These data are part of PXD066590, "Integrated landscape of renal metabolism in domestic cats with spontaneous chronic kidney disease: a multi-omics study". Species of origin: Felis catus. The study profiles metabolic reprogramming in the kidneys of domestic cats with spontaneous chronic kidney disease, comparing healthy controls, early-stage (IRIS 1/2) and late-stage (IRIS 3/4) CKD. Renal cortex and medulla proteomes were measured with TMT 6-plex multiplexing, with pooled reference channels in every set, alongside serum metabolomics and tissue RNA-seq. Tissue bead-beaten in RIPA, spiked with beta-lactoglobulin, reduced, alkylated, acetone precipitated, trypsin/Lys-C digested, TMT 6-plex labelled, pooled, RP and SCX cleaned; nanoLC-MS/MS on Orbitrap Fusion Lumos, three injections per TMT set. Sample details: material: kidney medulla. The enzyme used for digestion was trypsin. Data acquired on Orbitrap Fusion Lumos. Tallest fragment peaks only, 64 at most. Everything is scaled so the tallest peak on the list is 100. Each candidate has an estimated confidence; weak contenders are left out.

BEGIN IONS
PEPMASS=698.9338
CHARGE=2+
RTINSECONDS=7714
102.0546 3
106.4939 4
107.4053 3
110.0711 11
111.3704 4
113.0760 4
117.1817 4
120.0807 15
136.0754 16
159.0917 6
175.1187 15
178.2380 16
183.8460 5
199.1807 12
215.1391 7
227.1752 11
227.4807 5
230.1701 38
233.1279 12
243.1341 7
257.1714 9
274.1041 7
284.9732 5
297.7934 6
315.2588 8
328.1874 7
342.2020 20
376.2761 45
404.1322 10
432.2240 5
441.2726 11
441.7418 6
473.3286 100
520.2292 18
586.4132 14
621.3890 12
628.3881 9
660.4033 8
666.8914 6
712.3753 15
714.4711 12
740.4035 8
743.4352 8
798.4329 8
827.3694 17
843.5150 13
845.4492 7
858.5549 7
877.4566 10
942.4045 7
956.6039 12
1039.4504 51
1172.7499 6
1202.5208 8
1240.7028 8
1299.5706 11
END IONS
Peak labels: 376.28 -> y1 +K[TMT6plex]; 473.33 -> y2 +P; 586.41 -> y3 +I; 714.47 -> y4 +Q; 843.52 -> y5 +E; 956.60 -> y6 +L; 227.18 -> b2 +IL; 342.20 -> b3 +D; 441.27 -> b4 +V; 199.18 -> a2; 328.19 -> int LDV; 102.05 -> immonium E; 230.17 -> tag ion
Suggested sequence: ILDVLEQIPK[TMT6plex] [confident, 99%]
Modified residues: a TMT 6/10/11-plex tag on K10; Elemental formula: C62[13C]4H114N13[15N]O18; Matched intensity: 42%; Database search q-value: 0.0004; Observed mass: 1395.853 Da; Order not fixed by the main ion series: none